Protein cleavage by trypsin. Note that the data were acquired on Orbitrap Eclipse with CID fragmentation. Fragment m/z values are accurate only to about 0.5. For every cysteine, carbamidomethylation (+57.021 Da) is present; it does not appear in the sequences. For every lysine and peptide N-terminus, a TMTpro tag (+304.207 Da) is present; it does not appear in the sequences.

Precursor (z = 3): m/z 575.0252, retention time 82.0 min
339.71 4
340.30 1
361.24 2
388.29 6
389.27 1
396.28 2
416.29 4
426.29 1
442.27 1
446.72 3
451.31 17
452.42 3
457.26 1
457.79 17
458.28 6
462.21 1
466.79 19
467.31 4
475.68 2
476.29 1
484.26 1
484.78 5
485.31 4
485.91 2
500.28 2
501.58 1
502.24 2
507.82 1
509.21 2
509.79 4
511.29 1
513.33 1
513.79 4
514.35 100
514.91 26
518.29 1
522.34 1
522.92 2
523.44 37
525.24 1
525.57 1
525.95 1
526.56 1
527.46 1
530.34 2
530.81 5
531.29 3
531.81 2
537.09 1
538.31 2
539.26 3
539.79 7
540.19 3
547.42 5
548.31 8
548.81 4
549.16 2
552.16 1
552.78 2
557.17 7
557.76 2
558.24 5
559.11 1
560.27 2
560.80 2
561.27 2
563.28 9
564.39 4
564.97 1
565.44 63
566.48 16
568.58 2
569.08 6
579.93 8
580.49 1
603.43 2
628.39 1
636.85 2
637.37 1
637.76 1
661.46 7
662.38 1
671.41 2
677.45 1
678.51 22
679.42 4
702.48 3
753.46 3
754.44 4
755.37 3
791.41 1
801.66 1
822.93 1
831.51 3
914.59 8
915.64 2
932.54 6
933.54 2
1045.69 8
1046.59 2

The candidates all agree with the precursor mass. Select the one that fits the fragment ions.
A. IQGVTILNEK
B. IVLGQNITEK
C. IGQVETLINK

IGQVETLINK, labeled C.

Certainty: very strong, 99%
Peak labels:
y1	451.31
y2	565.44
y3	678.51
b4	702.48
b5	831.51
b5++	416.29
b6	932.54
b6++	466.79
b7	1045.69
b7++	523.44
b8++	579.93
y2-H2O	547.42
y3-NH3	661.46
b6-H2O	914.59
b6-H2O++	457.79
b7-H2O++	514.35
y1 M+1	452.42
y2 M+1	566.48
y3-NH3 M+1	662.38
y3 M+1	679.42
b6-H2O M+1	915.64
b6 M+1	933.54
b7 M+1	1046.59